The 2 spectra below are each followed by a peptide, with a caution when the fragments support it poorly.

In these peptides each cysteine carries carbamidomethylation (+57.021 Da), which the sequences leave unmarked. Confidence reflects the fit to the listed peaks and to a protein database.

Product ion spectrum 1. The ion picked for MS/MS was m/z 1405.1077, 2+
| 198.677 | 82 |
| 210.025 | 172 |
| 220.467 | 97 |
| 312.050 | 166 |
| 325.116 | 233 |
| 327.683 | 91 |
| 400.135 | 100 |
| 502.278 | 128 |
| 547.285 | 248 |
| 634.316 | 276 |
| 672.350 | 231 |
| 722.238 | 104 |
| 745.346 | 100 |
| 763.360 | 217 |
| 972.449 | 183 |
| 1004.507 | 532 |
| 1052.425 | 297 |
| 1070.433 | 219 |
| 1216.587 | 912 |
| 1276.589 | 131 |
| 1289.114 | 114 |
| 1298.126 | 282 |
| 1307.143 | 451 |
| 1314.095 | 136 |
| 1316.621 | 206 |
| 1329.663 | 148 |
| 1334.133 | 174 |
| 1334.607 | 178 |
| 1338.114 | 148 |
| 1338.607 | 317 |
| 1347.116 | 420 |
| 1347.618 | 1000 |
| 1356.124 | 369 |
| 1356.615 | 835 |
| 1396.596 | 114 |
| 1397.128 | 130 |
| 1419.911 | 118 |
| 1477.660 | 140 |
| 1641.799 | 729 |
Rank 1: none found

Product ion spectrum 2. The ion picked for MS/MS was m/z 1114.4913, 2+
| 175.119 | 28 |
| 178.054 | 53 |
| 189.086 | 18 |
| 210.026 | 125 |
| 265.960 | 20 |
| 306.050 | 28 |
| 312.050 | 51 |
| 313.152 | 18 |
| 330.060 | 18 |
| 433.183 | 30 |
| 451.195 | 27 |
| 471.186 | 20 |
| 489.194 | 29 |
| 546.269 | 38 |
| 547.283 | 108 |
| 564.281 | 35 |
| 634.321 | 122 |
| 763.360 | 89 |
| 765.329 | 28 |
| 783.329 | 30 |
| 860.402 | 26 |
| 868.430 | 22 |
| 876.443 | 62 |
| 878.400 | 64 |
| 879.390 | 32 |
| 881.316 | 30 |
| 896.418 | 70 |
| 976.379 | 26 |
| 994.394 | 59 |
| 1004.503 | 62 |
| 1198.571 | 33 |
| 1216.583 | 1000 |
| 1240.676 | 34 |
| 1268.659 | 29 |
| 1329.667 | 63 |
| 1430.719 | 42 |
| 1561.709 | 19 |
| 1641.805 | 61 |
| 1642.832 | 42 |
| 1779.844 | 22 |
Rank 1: TSGSSS[Phospho]PNTIPDQIESPTSSR, low, 60%; TSGSS[Phospho]SPNTIPDQIESPTSSR, very low, 20%; TSGS[Phospho]SSPNTIPDQIESPTSSR, very low, 15%
Protein's organism: Arabidopsis thaliana
What each peak is (first sequence): [(175.119, "y1"), (547.283, "y5"), (634.321, "y6"), (763.360, "y7"), (876.443, "y8"), (1004.503, "y9"), (1216.583, "y11"), (1329.667, "y12"), (1430.719, "y13"), (1641.805, "y15"), (189.086, "b2"), (1198.571, "y11-H2O"), (489.194, "b6-H3PO4"), (994.394, "b10-H2O"), (313.152, "internal PNT"), (1642.832, "y15 13C")]

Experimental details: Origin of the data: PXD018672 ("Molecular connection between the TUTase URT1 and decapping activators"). The sample is from Arabidopsis thaliana. Arabidopsis plants expressing tagged URT1 or a mutant form (m1URT1) were used for immunoprecipitation with formaldehyde crosslinking, followed by LC-MS/MS to find URT1 interacting proteins. Tagged-URT1 pull-downs were compared with control pull-downs from Col-0 or GFP-only plants.